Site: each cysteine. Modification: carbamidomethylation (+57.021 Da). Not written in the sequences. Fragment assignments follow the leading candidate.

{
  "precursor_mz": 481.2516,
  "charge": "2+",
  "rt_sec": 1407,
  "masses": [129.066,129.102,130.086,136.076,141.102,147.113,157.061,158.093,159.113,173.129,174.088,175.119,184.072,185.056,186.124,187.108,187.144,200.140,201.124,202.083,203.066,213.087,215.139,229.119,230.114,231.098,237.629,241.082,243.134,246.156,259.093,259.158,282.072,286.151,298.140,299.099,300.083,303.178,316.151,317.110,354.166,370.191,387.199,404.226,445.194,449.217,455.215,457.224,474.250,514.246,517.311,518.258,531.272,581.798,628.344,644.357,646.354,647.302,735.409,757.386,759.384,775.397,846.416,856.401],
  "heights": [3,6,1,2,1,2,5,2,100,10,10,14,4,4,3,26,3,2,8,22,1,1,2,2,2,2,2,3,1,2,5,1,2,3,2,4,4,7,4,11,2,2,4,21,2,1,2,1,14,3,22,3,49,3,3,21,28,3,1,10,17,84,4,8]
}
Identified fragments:
y1 175.119
y2 303.178
y3 404.226
y4 517.311
y4(2+) 259.158
y5 646.354
y6 775.397
b2 187.108
b3 316.151
b4 445.194
y1-NH3 158.093
y2-NH3 286.151
y3-NH3 387.199
y5-H2O 628.344
y6-H2O 757.386
b3-H2O 298.140
a2 159.113
int. LT-CO 187.144
int. VE-CO 201.124
int. LT 215.139
int. VE 229.119
int. TQ 230.114
int. EE-CO 231.098
int. EE-H2O 241.082
int. EL 243.134
int. EE 259.093
Peptide call: SVEELTQR
Certainty: 99%
Mods: none; Formula: C39H68N12O16; Precursor error: +1.1 ppm; Share of listed intensity explained: 60%; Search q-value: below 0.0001; Protein match: L-seryl-tRNA(Sec) selenium transferase (selA, A0AA86APP0); Position in protein: 349-356; Organism: Sulfurospirillum multivorans; Neutral mass: 960.489 Da; Residues whose order the peaks leave open: S1-V2
Another precursor seems to contribute: NSDIGPMAR (2+, m/z 480.73): b2 202.083, y2 246.156, b3 317.110, y4 474.250, y5 531.272, y6 644.357, y7 759.384, y8 846.416

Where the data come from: The study's record names Sulfurospirillum multivorans and Sulfurospirillum cavolei NBRC 109482. The sample: material: cells; extract: crude extract, short SDS gel cleanup. Protease used: trypsin. Fragmentation by HCD; spectra measured on Orbitrap Fusion.